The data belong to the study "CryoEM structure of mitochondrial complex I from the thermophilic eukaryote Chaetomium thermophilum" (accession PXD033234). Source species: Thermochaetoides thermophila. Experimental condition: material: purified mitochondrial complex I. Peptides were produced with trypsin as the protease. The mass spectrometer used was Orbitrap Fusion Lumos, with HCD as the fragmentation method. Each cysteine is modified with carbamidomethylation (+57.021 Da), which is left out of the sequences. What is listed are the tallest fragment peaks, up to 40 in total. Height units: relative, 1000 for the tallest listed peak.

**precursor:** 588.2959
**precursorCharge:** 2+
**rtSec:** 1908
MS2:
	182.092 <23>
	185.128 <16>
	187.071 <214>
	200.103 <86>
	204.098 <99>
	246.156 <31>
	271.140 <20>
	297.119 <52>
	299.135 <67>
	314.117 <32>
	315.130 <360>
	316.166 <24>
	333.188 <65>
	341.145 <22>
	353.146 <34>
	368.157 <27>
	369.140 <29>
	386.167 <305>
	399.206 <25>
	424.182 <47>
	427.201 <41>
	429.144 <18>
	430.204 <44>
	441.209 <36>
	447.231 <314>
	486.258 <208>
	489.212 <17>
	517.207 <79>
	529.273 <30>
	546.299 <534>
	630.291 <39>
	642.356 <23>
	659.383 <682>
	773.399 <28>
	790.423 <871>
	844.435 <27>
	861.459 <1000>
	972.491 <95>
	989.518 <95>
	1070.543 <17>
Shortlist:
#1 DAQAMLVNSAR | 99%
Mods: none
Molecular formula: C47H82N16O17S
Calculated mass: 1174.5765 Da
Share of listed intensity explained: 92%
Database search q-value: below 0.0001
Taxon: Chaetomium thermophilum
Residues whose order the peaks leave open: D1-A2, A10-R11
Matched peaks:
b_2 187.07
AQ internal 200.10
y_2 246.16
AQA internal 271.14
b_3-18 297.12
b_3 315.13
AML internal 316.17
y_3 333.19
b_4-18 368.16
b_4-17 369.14
b_4 386.17
y_4-17 430.20
y_4 447.23
y_9-18^2 486.26
a_5 489.21
b_5 517.21
y_5-17 529.27
y_5 546.30
b_6 630.29
y_6-17 642.36
y_6 659.38
y_7-17 773.40
y_7 790.42
y_8-17 844.44
y_8 861.46
y_9-17 972.49
y_9 989.52